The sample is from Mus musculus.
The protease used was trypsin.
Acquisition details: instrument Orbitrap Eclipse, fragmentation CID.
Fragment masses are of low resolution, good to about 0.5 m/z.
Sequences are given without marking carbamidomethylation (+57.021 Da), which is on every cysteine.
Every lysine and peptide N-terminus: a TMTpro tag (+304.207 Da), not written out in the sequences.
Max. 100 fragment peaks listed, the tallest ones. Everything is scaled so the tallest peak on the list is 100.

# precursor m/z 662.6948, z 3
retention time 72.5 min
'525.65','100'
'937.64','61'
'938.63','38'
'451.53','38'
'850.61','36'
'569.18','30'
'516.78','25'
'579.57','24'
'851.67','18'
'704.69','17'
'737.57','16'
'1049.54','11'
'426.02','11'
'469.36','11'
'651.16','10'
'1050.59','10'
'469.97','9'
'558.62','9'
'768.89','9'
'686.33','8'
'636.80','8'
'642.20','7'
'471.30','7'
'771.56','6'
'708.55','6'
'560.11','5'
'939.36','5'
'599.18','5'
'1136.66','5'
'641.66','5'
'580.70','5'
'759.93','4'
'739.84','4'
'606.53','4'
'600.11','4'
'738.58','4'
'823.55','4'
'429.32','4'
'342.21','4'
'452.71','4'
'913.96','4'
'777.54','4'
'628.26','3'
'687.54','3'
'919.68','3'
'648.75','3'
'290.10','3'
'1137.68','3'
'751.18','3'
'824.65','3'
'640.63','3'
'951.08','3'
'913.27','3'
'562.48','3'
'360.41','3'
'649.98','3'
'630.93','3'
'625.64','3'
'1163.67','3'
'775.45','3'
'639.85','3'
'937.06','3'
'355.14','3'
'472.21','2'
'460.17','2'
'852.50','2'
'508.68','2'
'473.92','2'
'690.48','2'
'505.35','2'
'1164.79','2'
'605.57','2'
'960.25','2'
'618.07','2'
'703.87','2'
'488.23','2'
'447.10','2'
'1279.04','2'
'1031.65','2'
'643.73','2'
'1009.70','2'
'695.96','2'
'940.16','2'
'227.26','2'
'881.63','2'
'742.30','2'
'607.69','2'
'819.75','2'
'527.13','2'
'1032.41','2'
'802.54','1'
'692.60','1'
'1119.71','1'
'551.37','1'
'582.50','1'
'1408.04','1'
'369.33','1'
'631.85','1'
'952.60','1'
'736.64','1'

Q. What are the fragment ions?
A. 426.02 (b(5)^2), 451.53 (y(1)), 452.71 (y(1) M+1), 469.36 (b(6)^2), 505.35 (b(2)), 525.65 (y(6)^2), 562.48 (y(2)-17), 569.18 (y(7)^2), 579.57 (y(2)), 580.70 (y(2) M+1), 606.53 (b(3)), 607.69 (b(3) M+1), 625.64 (y(8)^2), 630.93 (b(9)-18^2), 690.48 (y(3)-18), 704.69 (b(10)^2), 708.55 (y(3)), 737.57 (b(4)), 738.58 (b(4) M+1), 823.55 (y(4)), 850.61 (b(5)), 851.67 (b(5) M+1), 919.68 (b(6)-18), 937.64 (b(6)), 938.63 (b(6) M+1), 1049.54 (y(6)), 1050.59 (y(6) M+1), 1136.66 (y(7)), 1137.68 (y(7) M+1), 1163.67 (b(8)), 1164.79 (b(8) M+1)

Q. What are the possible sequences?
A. TVTMISPEDEQK (99%)

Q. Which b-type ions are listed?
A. b2, b3, b4, b5, b6, b8 and b10.

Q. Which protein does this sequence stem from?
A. Uncharacterized protein KIAA0513 (Kiaa0513, Q8R0A7), residues 270 to 281 (other genes whose proteins hold it: 1).

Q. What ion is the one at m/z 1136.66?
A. What appears at m/z 1136.66 is y(7), namely the last 7 residues (SPEDEQK), charge 1+.

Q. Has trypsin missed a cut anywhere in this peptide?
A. No.